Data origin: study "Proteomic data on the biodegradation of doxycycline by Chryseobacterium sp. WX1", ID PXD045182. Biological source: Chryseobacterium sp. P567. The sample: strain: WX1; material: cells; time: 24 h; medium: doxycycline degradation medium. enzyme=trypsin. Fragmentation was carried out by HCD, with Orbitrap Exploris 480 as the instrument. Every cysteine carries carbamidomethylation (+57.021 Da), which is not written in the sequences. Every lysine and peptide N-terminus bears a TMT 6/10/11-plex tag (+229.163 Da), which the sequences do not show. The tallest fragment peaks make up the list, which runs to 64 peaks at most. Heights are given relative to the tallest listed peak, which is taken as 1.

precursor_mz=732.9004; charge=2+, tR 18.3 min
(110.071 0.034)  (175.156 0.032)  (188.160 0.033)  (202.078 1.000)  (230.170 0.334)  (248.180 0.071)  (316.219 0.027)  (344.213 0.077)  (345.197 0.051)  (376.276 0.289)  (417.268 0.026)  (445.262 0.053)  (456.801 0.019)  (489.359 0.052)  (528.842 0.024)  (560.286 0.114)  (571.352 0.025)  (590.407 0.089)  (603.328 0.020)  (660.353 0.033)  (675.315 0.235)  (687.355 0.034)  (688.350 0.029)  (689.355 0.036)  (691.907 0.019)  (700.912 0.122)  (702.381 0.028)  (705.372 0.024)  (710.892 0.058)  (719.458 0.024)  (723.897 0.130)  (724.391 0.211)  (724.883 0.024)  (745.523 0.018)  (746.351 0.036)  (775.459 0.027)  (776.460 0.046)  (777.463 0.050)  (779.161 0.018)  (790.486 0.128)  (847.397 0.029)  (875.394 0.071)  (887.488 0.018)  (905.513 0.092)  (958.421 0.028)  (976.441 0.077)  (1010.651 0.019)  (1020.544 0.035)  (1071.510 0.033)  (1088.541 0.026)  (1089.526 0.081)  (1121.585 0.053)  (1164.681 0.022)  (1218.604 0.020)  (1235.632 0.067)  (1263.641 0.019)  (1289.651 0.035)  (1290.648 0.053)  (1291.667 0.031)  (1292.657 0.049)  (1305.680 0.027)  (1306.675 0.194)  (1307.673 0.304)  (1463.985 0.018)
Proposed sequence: NTDDAETIK
Certainty: 99%
Modifications: only the fixed ones
Monoisotopic mass: 1463.7873 Da
Precursor mass error: -0.7 ppm
Bond coverage: 8 of 8
Measured neutral mass: 1463.786 Da
Residues the ladder does not order: none
Peak assignments: 230.170: tag ion, 316.219: a1, 344.213: b1, 376.276: y1, 417.268: a2, 445.262: b2, 489.359: y2, 560.286: b3, 590.407: y3, 675.315: b4, 723.897: p-H2O++, 724.391: p-NH3++, 746.351: b5, 790.486: y5, 847.397: a6, 875.394: b6, 905.513: y6, 976.441: b7, 1020.544: y7, 1071.510: b8-H2O, 1089.526: b8, 1121.585: y8